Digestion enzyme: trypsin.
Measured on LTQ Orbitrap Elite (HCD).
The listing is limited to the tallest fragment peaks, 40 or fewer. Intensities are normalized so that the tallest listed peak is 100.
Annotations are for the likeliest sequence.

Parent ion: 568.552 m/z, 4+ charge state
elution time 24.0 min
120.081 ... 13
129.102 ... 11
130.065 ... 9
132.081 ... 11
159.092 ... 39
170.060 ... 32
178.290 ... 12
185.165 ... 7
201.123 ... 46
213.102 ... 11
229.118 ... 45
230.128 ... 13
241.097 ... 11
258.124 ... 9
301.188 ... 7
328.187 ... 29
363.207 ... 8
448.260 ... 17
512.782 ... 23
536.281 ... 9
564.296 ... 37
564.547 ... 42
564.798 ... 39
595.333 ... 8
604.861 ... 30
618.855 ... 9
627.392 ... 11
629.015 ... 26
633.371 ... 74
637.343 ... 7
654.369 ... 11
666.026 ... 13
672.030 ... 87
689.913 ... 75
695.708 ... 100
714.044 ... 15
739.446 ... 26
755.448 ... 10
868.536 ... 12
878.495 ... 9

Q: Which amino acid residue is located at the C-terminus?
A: Arginine, i.e. R.

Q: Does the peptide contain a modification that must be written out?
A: No, none.

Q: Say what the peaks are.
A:
mz,ion
654.369,y5+
363.207,y6++ +A
448.260,y8++ +AV
512.782,y9++ +E
618.855,y11++ +VL
595.333,y15+++
629.015,y16+++ +T
672.030,y17+++ +E
695.708,y18+++ +A
258.124,b2+ +WA
637.343,y5-NH3+
230.128,a2+
564.296,prec-NH3++++
201.123,int(LD-CO)
229.118,int(LD)
328.187,int(LDV)
159.092,W immonium
564.547,prec-NH3++++ isotope
564.798,prec-NH3++++ 2nd isotope

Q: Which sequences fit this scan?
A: WAETYRLDVLEAVAPERPR
Reliability: 0.99

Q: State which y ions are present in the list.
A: y5, y6, y8, y9, y11, y15, y16, y17 and y18.

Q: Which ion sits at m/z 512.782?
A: The m/z 512.782 peak is y9++, meaning the last 9 residues (EAVAPERPR), charge 2+.